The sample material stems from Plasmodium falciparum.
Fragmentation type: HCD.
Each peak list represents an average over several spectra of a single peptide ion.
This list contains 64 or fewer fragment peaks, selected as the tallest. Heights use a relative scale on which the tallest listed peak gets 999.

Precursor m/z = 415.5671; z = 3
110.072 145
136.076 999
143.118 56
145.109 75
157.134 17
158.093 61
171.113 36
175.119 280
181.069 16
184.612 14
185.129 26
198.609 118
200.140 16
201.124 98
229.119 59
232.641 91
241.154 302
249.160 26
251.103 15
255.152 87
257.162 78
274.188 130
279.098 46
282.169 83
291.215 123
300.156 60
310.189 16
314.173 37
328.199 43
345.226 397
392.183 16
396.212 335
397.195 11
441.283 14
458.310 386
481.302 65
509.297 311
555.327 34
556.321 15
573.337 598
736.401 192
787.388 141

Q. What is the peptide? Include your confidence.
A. [iTRAQ4plex]-HNLYDLAVR
P(correct): 0.99
Not ruled out: none

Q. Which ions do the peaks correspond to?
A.
110.072	imm. H
136.076	imm. Y
143.118	internal AV-CO
145.109	tag ion
157.134	internal LA-CO
158.093	y_1-NH3
171.113	internal AV
175.119	y_1
185.129	internal LA
198.609	b_2(2+)
201.124	internal DL-CO
229.119	internal DL
251.103	internal YD-CO
255.152	b_3(2+)
257.162	y_2-NH3
274.188	y_2
279.098	internal YD
282.169	b_1
300.156	internal DLA
328.199	y_3-NH3
345.226	y_3
392.183	internal LYD
396.212	b_2
441.283	y_4-NH3
458.310	y_4
481.302	a_3
509.297	b_3
555.327	y_5-H2O
556.321	y_5-H2O+i
573.337	y_5
736.401	y_6
787.388	b_5